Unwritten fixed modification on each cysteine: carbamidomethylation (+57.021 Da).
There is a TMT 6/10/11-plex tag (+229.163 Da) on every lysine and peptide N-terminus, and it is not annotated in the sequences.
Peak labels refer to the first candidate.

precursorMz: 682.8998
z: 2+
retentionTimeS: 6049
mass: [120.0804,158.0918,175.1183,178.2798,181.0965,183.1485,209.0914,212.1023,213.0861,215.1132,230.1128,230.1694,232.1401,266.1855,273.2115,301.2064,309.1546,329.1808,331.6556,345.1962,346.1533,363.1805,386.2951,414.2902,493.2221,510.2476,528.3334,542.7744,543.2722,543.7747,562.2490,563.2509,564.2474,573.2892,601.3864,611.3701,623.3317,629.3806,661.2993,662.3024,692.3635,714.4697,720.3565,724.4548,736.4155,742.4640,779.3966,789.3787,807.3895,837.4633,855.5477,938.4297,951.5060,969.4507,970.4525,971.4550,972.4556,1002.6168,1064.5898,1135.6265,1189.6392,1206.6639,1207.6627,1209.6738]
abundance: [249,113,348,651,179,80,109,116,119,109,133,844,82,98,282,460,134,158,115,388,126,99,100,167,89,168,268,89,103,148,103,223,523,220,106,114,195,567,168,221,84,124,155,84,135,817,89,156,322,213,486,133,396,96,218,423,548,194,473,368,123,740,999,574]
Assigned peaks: 175.12 -> y1 +R; 232.14 -> y2 +G; 363.18 -> y3 +M; 510.25 -> y4 +F; 623.33 -> y5 +I; 736.42 -> y6 +I; 837.46 -> y7 +T; 951.51 -> y8 +N; 1064.59 -> y9 +L; 301.21 -> b1 +A; 414.29 -> b2 +L; 528.33 -> b3 +N; 629.38 -> b4 +T; 742.46 -> b5 +I; 855.55 -> b6 +I; 1002.62 -> b7 +F; 158.09 -> y1-NH3; 215.11 -> y2-NH3; 346.15 -> y3-NH3; 493.22 -> y4-NH3; 611.37 -> b4-H2O; 724.45 -> b5-H2O; 273.21 -> a1; 386.30 -> a2; 601.39 -> a4; 714.47 -> a5; 329.18 -> int(LNT); 120.08 -> imm(F); 230.17 -> cleaved tag
Peptide call: ALNTIIFMGR (0.99)
Matched intensity: 46% | Bonds covered: 9 of 9 | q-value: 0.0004 | Observed mass: 1363.785 Da | Order not fixed by the main ion series: none

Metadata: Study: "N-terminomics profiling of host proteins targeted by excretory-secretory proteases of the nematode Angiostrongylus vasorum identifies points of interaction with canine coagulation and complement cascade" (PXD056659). Organisms in this study: Canis lupus familiaris and Angiostrongylus vasorum. Experimental condition: material: serum; health: healthy; tmt channels: Angiostrongylus vasorum ESP-treated and PBS control, 5 dogs each; extract: post-polymer N-terminal peptides (TAILS). The peptides come from proteins digested with trypsin. Instrument and fragmentation method: Orbitrap Fusion Lumos, HCD.